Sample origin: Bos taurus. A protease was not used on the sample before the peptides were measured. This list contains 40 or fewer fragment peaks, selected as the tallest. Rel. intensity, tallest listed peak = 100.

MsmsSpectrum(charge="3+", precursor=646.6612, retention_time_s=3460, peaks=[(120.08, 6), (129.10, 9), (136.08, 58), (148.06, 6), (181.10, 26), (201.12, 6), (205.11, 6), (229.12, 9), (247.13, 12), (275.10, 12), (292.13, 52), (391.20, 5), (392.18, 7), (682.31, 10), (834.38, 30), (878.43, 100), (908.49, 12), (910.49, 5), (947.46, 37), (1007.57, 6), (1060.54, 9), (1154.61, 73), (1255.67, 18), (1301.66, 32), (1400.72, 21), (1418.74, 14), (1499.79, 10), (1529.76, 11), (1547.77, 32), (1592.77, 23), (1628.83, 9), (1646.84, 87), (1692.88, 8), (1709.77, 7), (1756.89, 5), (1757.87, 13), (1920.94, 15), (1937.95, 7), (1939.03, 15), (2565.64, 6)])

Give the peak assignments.
148.06 (y(1) +E), 247.13 (y(2) +V), 910.49 (y(8)), 1154.61 (y(10) +PF), 1255.67 (y(11) +T), 1418.74 (y(12) +Y), 1547.77 (y(13) +E), 1646.84 (y(14) +V), 292.13 (b(2) +YQ), 391.20 (b(3) +V), 1592.77 (b(13)), 229.12 (y(2)-H2O), 1400.72 (y(12)-H2O), 1529.76 (y(13)-H2O), 1628.83 (y(14)-H2O), 1756.89 (y(15)-H2O), 1757.87 (y(15)-NH3), 275.10 (b(2)-NH3), 1937.95 (p), 392.18 (int(VEY)), 120.08 (imm F), 136.08 (imm Y)

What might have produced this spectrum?
YQVEYTPFEKGLHVVE (near certain, 99%)
Probable second peptide in the scan: YPKADMQILPVSGEFSR, 3+, precursor 646.67. Ions: 682.31 (y(6)), 834.38 (b(7)), 878.43 (y(8)), 947.46 (b(8)), 1060.54 (b(9))